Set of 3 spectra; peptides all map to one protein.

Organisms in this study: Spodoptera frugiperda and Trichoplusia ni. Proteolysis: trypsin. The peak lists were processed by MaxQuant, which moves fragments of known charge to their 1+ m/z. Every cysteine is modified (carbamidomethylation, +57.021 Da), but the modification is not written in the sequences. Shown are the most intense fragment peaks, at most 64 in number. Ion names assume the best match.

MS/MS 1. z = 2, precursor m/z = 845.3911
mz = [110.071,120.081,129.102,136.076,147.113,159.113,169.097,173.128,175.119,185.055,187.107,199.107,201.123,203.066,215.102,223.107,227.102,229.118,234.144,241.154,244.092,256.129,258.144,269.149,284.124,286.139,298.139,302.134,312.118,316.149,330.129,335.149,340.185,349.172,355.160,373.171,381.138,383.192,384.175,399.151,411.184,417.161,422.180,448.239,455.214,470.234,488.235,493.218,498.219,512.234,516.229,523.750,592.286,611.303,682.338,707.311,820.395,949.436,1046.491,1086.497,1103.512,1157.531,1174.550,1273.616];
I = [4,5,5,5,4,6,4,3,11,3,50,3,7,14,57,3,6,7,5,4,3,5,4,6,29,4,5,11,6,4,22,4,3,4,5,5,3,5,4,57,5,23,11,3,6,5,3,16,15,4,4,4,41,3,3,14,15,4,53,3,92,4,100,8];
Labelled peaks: 175.119: y1; 335.149: y2; 422.180: y3; 493.218: y4; 592.286: y5; 707.311: y6; 820.395: y7; 949.436: y8; 1046.491: y9; 523.750: y9^2; 1103.512: y10; 1174.550: y11; 1273.616: y12; 215.102: b2; 330.129: b3; 417.161: b4; 516.229: b5; 1157.531: y11-17; 312.118: b3-18; 399.151: b4-18; 498.219: b5-18; 187.107: a2; 302.134: a3; 488.235: a5; 185.055: internal DS-18; 199.107: internal PE-28; 201.123: internal LD-28; 203.066: internal DS; 227.102: internal PE; 229.118: internal LD; 258.144: internal SVA; 284.124: internal GPE; 286.139: internal DVA; 340.185: internal PEL; 355.160: internal AGPE; 373.171: internal DSVA; 455.214: internal PELD
Likeliest peptide: DVDSVAGPELDVASCR (99%)

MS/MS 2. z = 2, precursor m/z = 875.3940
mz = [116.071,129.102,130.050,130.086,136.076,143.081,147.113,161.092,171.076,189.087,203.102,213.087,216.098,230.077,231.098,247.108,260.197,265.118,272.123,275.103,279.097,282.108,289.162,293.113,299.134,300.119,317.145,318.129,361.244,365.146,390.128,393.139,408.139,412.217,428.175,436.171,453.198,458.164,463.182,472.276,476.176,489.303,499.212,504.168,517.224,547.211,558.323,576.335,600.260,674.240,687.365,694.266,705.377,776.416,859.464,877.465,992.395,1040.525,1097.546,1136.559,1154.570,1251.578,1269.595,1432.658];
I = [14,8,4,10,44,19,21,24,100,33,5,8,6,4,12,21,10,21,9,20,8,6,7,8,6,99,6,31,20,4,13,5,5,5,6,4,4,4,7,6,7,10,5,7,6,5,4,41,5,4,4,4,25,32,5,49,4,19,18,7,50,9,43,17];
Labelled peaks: 147.113: y1; 260.197: y2; 361.244: y3; 489.303: y4; 576.335: y5; 705.377: y6; 776.416: y7; 877.465: y8; 1040.525: y9; 1097.546: y10; 1154.570: y11; 1269.595: y12; 1432.658: y13; 189.087: b2; 318.129: b3; 129.102: y1-18; 130.086: y1-17; 472.276: y4-17; 558.323: y5-18; 687.365: y6-18; 1136.559: y11-18; 1251.578: y12-18; 171.076: b2-18; 300.119: b3-18; 463.182: b4-18; 161.092: a2; 203.102: internal TE-28; 213.087: internal TE-18; 216.098: internal SQ; 230.077: internal DGG; 231.098: internal TE; 247.108: internal YT-18; 265.118: internal YT; 275.103: internal EY-18; 279.097: internal YD; 293.113: internal EY; 299.134: internal SQT-18; 317.145: internal SQT; 390.128: internal EYD-18; 393.139: internal YDGG; 408.139: internal EYD; 136.076: imm. Y
Likeliest peptide: STEYDGGYTAESQTIK (99%)

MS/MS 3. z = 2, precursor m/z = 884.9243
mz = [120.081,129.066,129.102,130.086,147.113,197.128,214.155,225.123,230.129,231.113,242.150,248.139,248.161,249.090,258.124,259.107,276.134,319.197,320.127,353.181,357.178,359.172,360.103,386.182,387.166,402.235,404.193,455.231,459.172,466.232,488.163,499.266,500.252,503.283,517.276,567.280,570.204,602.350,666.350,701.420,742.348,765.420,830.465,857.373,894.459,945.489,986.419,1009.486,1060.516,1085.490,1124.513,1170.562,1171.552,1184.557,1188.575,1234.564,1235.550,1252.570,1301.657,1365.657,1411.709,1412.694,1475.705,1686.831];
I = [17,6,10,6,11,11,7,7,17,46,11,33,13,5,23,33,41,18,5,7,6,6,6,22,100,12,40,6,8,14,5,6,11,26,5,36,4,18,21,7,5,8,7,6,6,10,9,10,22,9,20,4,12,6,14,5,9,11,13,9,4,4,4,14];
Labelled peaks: 147.113: y1; 248.161: y2; 319.197: y3; 466.232: y4; 567.280: y5; 666.350: y6; 765.420: y7; 894.459: y8; 1009.486: y9; 1124.513: y10; 1252.570: y11; 1365.657: y12; 276.134: b2; 404.193: b3; 517.276: b4; 129.102: y1-18; 130.086: y1-17; 402.235: y4-64; 503.283: y5-64; 602.350: y6-64; 701.420: y7-64; 830.465: y8-64; 945.489: y9-64; 1060.516: y10-64; 1188.575: y11-64; 1234.564: y11-18; 1235.550: y11-17; 1301.657: y12-64; 1475.705: y13-18; 258.124: b2-18; 259.107: b2-17; 386.182: b3-18; 387.166: b3-17; 499.266: b4-18; 500.252: b4-17; 742.348: b6-18; 857.373: b7-18; 986.419: b8-18; 1085.490: b9-18; 1184.557: b10-18; 248.139: a2; 214.155: internal QL-28; 242.150: internal QL; 249.090: internal TM[Oxidation]; 320.127: internal TM[Oxidation]A; 357.178: internal LQD; 360.103: internal DDE; 459.172: internal DDEV; 488.163: internal QDDE; 120.081: imm. F
Likeliest peptide: QFQLQDDEVVTM[Oxidation]ATK (99%)

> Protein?
Ubiquitin-protein ligase E3A (LOC118263371, A0A2H1VIH1, Spodoptera frugiperda).

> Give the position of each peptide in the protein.
DVDSVAGPELDVASCR (254-269), QFQLQDDEVVTMATK (389-403), STEYDGGYTAESQTIK (809-824).

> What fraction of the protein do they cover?
47 of its 911 residues (5%).